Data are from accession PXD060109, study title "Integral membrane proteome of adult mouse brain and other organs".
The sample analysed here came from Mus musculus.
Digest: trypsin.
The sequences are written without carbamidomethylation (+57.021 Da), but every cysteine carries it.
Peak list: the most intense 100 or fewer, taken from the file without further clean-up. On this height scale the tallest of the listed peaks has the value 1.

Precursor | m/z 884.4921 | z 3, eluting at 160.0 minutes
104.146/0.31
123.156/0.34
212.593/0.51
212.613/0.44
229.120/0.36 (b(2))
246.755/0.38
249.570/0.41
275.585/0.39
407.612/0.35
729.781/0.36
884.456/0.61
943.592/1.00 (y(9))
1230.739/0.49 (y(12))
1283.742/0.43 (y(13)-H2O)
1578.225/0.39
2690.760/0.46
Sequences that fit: {"DIGTLYLLFGAWAGMVGTALSILIR": "60%"}
Neutral mass: 2650.454 Da